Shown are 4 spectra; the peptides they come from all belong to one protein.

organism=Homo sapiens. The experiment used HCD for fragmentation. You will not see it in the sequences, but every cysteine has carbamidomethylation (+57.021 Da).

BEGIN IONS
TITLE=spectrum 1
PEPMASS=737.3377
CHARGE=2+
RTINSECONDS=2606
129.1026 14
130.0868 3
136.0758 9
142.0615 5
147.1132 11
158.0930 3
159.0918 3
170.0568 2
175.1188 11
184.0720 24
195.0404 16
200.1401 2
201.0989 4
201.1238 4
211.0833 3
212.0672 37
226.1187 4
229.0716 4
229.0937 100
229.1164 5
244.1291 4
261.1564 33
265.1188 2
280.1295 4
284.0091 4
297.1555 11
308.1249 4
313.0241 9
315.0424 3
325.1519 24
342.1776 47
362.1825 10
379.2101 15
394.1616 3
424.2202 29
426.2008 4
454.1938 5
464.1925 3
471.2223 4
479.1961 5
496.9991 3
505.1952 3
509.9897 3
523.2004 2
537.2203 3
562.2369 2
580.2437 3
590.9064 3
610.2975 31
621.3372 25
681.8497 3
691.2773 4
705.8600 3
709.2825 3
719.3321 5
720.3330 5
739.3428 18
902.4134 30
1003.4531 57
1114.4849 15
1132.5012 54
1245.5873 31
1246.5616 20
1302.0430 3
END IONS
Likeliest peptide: NNLETYEWYNK
Reliability: 0.99
Annotation:
y1+	147.1132
y2+	261.1564
y3+	424.2202
y4+	610.2975
y5+	739.3428
y6+	902.4134
y7+	1003.4531
y8+	1132.5012
y9+	1245.5873
b2+	229.0937
b3+	342.1776
b4+	471.2223
y1-H2O+	129.1026
y1-NH3+	130.0868
y2-NH3+	244.1291
y8-H2O+	1114.4849
b2-H2O+	211.0833
b2-NH3+	212.0672
b3-NH3+	325.1519
b4-NH3+	454.1938
a2+	201.0989
internal TY	265.1188
internal ETY	394.1616
internal WYN	464.1925
internal YEW	479.1961
internal TYEW	580.2437
immonium Y	136.0758
immonium W	159.0918

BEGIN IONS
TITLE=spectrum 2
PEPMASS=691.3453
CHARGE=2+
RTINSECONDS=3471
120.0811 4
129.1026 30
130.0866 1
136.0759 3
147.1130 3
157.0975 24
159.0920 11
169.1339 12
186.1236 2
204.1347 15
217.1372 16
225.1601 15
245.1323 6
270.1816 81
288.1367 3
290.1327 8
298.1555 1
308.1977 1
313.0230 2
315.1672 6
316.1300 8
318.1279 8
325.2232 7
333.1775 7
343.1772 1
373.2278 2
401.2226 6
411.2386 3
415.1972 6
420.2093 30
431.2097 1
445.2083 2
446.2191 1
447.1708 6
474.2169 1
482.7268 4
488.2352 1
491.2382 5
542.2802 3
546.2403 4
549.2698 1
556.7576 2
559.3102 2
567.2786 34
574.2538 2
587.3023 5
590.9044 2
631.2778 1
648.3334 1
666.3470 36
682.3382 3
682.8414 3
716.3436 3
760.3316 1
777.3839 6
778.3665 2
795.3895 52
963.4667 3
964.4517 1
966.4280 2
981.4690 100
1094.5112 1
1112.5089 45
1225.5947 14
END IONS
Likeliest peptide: GVLMWEVFSEGK
Reliability: 0.99
Annotation:
y1+	147.1130
y2+	204.1347
y3+	333.1775
y4+	420.2093
y5+	567.2786
y6+	666.3470
y7+	795.3895
y8+	981.4690
y8++	491.2382
y9+	1112.5089
y9++	556.7576
y10+	1225.5947
b2+	157.0975
b3+	270.1816
b4+	401.2226
b5+	587.3023
b6+	716.3436
y1-NH3+	130.0866
y2-H2O+	186.1236
y3-H2O+	315.1672
y5-H2O+	549.2698
y6-H2O+	648.3334
y7-H2O+	777.3839
y7-NH3+	778.3665
y8-H2O+	963.4667
y8-NH3+	964.4517
y8-NH3++	482.7268
a2+	129.1026
a4+	373.2278
a5+	559.3102
precursor-H2O++	682.3382
internal LM-CO	217.1372
internal LM	245.1323
internal WE-CO	288.1367
internal MW-CO	290.1327
internal WE	316.1300
internal MW	318.1279
internal WEV	415.1972
internal LMW	431.2097
internal MWE	447.1708
internal MWEV	546.2403
immonium F	120.0811
immonium W	159.0920
precursor-H2O++ iso1	682.8414

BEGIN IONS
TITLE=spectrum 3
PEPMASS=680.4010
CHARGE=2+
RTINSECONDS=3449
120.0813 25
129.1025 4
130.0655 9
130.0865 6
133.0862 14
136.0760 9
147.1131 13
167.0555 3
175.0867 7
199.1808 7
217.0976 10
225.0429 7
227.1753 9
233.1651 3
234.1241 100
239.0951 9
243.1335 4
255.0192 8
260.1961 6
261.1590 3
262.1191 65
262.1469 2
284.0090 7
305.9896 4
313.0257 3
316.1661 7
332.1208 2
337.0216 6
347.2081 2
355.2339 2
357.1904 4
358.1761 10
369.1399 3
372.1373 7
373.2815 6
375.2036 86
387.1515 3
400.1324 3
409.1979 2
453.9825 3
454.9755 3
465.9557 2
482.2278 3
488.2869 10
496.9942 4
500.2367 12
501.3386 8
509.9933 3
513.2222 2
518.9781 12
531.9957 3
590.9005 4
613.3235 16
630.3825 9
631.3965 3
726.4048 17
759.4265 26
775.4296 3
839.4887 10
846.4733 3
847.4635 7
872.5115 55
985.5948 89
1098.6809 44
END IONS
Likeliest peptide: NFILLEEQLIK
Reliability: 0.99
Annotation:
y1+	147.1131
y2+	260.1961
y3+	373.2815
y4+	501.3386
y5+	630.3825
y6+	759.4265
y7+	872.5115
y8+	985.5948
y9+	1098.6809
b2+	262.1191
b3+	375.2036
b4+	488.2869
y1-H2O+	129.1025
y1-NH3+	130.0865
b3-H2O+	357.1904
b3-NH3+	358.1761
a2+	234.1241
a3+	347.2081
internal IL-CO	199.1808
internal IL	227.1753
internal FI-CO	233.1651
internal LE	243.1335
internal FI	261.1590
internal QLI	355.2339
internal EEQ-H2O	369.1399
internal EEQ	387.1515
internal LEEQ	500.2367
immonium F	120.0813

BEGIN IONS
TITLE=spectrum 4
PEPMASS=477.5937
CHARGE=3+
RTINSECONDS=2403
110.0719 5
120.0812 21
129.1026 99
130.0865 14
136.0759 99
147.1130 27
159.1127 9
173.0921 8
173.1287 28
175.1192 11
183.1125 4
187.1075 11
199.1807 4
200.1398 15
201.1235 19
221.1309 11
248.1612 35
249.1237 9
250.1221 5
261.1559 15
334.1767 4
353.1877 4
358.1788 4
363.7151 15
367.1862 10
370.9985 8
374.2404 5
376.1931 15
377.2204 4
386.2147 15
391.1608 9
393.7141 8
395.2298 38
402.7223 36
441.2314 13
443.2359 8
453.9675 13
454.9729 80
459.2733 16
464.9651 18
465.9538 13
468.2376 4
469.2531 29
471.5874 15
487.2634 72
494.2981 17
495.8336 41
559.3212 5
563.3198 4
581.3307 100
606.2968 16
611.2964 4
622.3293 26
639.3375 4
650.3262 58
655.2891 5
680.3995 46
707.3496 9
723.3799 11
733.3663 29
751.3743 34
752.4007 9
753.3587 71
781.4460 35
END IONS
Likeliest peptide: RTAGTYTVSVFTK
Reliability: 0.99
Annotation:
y1+	147.1130
y2+	248.1612
y3+	395.2298
y4+	494.2981
y5+	581.3307
y6+	680.3995
y7+	781.4460
b4+	386.2147
b5+	487.2634
b6+	650.3262
b7+	751.3743
b7++	376.1931
y1-H2O+	129.1026
y1-NH3+	130.0865
y3-H2O+	377.2204
y5-H2O+	563.3198
b5-H2O+	469.2531
b7-H2O+	733.3663
b7-H2O++	367.1862
a6+	622.3293
a7+	723.3799
precursor-H2O+++	471.5874
internal VS-CO	159.1127
internal TA	173.0921
internal TV-CO	173.1287
internal TV-H2O	183.1125
internal VS	187.1075
internal TV	201.1235
internal FT-CO	221.1309
internal FT	249.1237
internal SVF	334.1767
immonium F	120.0812
immonium Y	136.0759

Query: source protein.
Tyrosine-protein kinase ITK/TSK (ITK, Q08881).

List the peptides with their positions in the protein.
NFILLEEQLIK (3-13), NNLETYEWYNK (232-242), RTAGTYTVSVFTK (268-280), GVLMWEVFSEGK (545-556).

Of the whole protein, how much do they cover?
Out of 620 residues, 47; that is 8%.